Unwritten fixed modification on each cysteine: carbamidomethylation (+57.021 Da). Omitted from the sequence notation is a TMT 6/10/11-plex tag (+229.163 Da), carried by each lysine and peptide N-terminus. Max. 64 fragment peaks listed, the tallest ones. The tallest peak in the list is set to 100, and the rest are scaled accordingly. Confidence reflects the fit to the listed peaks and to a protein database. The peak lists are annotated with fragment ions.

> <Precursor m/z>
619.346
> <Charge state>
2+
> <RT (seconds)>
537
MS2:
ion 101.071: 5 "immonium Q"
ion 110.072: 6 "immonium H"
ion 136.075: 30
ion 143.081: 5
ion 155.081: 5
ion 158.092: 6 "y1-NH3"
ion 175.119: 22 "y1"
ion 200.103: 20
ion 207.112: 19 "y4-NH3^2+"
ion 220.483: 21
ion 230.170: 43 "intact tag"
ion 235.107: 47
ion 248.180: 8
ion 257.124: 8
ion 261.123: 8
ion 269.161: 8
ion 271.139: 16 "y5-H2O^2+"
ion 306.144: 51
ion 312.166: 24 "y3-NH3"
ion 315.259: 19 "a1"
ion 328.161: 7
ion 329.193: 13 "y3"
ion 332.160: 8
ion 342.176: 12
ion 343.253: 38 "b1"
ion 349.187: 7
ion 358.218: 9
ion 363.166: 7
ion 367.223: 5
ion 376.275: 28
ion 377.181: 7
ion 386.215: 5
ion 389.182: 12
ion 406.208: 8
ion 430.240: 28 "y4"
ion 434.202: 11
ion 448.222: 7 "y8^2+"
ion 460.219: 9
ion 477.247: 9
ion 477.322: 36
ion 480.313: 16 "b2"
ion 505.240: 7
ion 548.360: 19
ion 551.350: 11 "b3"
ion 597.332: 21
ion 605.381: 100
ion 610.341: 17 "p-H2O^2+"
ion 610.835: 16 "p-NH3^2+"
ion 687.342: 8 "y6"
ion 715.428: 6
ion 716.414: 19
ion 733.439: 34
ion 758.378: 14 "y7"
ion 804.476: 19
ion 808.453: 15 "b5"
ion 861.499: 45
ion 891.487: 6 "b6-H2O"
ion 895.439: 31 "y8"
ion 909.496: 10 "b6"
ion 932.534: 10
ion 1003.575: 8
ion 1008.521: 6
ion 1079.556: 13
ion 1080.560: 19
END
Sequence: LHAQETPGR (firm, 99%)
Modified residues: only the fixed ones
Theoretical neutral mass: 1236.6778 Da
Explained intensity: 35%
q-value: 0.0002
Protein match: Acyl-CoA dehydrogenase (E8L03_08910, A0ABX6NEM8)
Organism: Oceanidesulfovibrio marinus
Observed mass: 1236.677 Da
Residues the ladder does not order: Q4-E5, P7-G8

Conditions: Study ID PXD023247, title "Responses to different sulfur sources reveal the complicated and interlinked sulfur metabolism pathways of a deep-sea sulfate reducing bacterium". Organism: Oceanidesulfovibrio marinus. The sample: run type: fraction series; strain: CS1; material: cells. Peptides were produced with trypsin as the protease. Fragmentation by HCD; spectra measured on Q Exactive Plus.